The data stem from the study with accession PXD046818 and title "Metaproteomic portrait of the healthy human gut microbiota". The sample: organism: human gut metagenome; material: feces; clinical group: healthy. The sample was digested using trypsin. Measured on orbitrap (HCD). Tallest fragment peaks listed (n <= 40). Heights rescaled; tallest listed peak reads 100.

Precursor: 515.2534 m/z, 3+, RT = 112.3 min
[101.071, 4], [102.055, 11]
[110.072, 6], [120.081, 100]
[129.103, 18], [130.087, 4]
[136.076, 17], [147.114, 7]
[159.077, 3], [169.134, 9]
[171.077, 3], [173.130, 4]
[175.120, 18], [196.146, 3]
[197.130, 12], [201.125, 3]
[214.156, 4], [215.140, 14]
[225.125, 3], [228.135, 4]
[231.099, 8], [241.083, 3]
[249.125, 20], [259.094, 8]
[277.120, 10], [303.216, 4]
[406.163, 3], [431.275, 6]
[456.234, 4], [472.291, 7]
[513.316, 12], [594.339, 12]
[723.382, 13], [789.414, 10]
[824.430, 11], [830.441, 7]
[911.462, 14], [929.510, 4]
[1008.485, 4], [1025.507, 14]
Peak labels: 175.120 y1 +R, 303.216 y2 +K, 431.275 y3 +Q, 594.339 y4 +Y, 723.382 y5 +E, 824.430 y6 +T, 911.462 y7 +S, 456.234 y7^2+, 1025.507 y8 +N, 277.120 b2 +FE, 406.163 b3 +E, 1008.485 y8-NH3, 249.125 a2, 228.135 internal LN, 231.099 internal TE, 241.083 internal EE-H2O, 259.094 internal EE, 101.071 imm. Q, 102.055 imm. E, 120.081 imm. F, 136.076 imm. Y
Candidate: FEELNSTEYQKR, probability 99%
Mass error: +4.5 ppm
Matched intensity: 68%
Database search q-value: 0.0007
Precursor neutral mass: 1542.738 Da
Residues whose order the peaks leave open: F1-E2